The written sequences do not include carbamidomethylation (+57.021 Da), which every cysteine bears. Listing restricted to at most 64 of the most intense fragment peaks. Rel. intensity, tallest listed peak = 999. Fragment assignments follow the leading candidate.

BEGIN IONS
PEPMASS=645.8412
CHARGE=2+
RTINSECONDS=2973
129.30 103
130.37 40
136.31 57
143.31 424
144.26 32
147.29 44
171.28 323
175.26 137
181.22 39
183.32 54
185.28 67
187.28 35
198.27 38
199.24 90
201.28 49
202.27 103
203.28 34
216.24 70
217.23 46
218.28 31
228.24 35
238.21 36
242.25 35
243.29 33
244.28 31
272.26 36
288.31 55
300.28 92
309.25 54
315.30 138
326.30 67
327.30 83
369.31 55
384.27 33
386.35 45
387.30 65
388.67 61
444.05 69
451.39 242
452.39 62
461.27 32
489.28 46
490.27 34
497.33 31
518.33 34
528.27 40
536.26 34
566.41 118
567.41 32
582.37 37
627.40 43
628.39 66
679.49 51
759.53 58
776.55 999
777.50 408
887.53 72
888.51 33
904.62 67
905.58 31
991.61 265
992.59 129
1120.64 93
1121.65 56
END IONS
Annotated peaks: y1 +R = 175.26, y2 +L = 288.31, y3 +Y = 451.39, y4 +D = 566.41, y5 +I = 679.49, y6 +P = 776.55, y7 +Q = 904.62, y8 +S = 991.61, y9 +E = 1120.64, b2 +GL = 171.28, b3 +E = 300.28, b4 +S = 387.30, y6-17 = 759.53, y7-17 = 887.53, b4-18 = 369.31, b5-18 = 497.33, a2 = 143.31, a3 = 272.26, imm Y = 136.31, y3 isotope = 452.39, y4 isotope = 567.41, y6 isotope = 777.50, y7-17 isotope = 888.51, y7 isotope = 905.58, y8 isotope = 992.59, y9 isotope = 1121.65
Proposed peptide: GLESQPIDYLR (prob. 0.99)
Mods: none | Calculated mass: 1289.6616 Da | Mass error: +4.9 ppm | Intensity explained: 67% | Bond coverage: 9 of 10 | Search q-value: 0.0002 | From protein: Transmembrane protein (Tb03.48K5.720, Q582P1) | Measured neutral mass: 1289.668 Da | Order taken from the database: G1-L2

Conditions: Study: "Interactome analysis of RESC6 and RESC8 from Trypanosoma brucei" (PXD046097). The sample was obtained from Trypanosoma brucei. The study asks how the organizer protein RESC14 shapes protein interactions within the RNA editing substrate binding complex in Trypanosoma brucei mitochondria. RESC6 and RESC8 were TurboID-tagged in a RESC14 RNAi background, biotinylated mitochondrial proteins were pulled down with streptavidin, and the parental 29-13 cells served as the negative control. Conditions of this sample: strain: procyclic form 29-13; material: mitochondrial extract; extract: streptavidin pulldown of biotinylated proteins; genotype: RESC8-TurboID, RESC14 RNAi. Digest: trypsin. Instrument and fragmentation method: Orbitrap Fusion Lumos, HCD. Expect fragment mass errors of up to 0.5 m/z.